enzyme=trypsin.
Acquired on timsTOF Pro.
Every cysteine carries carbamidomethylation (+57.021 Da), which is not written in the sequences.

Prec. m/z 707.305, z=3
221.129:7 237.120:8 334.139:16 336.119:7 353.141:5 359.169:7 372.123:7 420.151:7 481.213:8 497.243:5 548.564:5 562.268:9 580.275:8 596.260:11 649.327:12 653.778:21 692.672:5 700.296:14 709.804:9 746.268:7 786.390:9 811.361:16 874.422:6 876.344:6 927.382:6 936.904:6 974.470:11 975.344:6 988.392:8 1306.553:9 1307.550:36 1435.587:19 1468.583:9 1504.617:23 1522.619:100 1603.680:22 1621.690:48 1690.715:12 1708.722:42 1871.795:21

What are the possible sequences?
#1 FTYSVSEDGCTSHTGTWGK: 0.99

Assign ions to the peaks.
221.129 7 a2
237.120 8 n/a
334.139 16 n/a
336.119 7 n/a
353.141 5 n/a
359.169 7 n/a
372.123 7 n/a
420.151 7 n/a
481.213 8 b4-H2O
497.243 5 n/a
548.564 5 n/a
562.268 9 n/a
580.275 8 b5-H2O
596.260 11 y11^2+
649.327 12 y6
653.778 21 y12^2+
692.672 5 n/a
700.296 14 n/a
709.804 9 n/a
746.268 7 n/a
786.390 9 y7
811.361 16 y15^2+
874.422 6 n/a
876.344 6 n/a
927.382 6 y17-H2O^2+
936.904 6 n/a
974.470 11 y9
975.344 6 n/a
988.392 8 n/a
1306.553 9 y12
1307.550 36 n/a
1435.587 19 y13
1468.583 9 n/a
1504.617 23 y14-H2O
1522.619 100 y14
1603.680 22 y15-H2O
1621.690 48 y15
1690.715 12 y16-H2O
1708.722 42 y16
1871.795 21 y17

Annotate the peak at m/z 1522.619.
m/z 1522.619, ion y14, the last 14 residues (SEDGCTSHTGTWGK), charge 1+.